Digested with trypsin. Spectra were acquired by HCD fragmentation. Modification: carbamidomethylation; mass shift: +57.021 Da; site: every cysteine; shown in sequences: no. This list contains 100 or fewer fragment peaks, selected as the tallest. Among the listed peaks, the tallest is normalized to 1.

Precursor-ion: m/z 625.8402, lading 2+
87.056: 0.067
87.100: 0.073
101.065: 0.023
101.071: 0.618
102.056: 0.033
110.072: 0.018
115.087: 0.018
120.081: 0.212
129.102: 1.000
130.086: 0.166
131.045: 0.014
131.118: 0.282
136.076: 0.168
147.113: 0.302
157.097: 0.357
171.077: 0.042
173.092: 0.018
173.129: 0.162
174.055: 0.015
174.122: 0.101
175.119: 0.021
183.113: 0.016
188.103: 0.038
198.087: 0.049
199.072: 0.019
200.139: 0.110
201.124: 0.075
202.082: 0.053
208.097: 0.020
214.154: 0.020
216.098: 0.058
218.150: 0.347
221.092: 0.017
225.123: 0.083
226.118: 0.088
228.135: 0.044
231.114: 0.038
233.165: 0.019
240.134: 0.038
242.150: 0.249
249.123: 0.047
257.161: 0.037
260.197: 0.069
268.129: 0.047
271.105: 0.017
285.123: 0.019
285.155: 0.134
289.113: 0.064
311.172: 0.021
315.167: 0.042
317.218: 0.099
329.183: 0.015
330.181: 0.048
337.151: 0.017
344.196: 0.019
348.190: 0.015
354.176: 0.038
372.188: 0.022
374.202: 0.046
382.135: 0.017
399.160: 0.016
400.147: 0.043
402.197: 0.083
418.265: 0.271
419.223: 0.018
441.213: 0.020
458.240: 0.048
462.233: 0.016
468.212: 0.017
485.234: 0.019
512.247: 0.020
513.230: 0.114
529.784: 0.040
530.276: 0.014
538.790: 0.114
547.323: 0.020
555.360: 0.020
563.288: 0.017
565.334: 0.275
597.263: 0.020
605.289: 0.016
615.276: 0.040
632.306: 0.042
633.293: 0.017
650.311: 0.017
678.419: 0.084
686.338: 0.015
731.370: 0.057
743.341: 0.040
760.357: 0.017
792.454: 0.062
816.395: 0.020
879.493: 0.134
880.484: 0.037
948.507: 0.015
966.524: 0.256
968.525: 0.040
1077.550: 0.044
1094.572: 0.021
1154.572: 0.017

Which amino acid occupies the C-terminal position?
Lysine, i.e. K.

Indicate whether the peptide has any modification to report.
Yes. To be listed: carbamylation on the N-terminus.

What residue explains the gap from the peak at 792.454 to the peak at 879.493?
gap=87.039; residue=serine (S); residue mass=87.032

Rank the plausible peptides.
(carb)-LQSSNIFTVAK
Estimated probability: 99%

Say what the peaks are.
a1	129.102
imm(Q)	101.071
b1	157.097
y2	218.150
y1	147.113
y5	565.334
y4	418.265
y9	966.524
imm(F)	120.081
y1-NH3	130.086
y8	879.493
b2	285.155
y10-H2O++	538.790
y2-H2O	200.139
y3	317.218
y6	678.419
SSNI internal	402.197
y2-NH3	201.124
imm(N)	87.056
SSN internal	289.113
y7	792.454
QS internal	216.098
SN internal	202.082
QS-H2O internal	198.087
FTV-H2O internal	330.181
FT internal	249.123
b2-NH3	268.129
y10-NH3	1077.550
NI internal	228.135
SNI internal	315.167
b3-H2O	354.176
FT-H2O internal	231.114
QS-CO internal	188.103
a2	257.161
b3	372.188
b7-NH3	816.395
y5-H2O	547.323
b4-H2O	441.213
a3	344.196
SSN-H2O internal	271.105
SNIF internal	462.233
FTV internal	348.190
y9-H2O	948.507

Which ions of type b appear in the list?
b1, b2 and b3.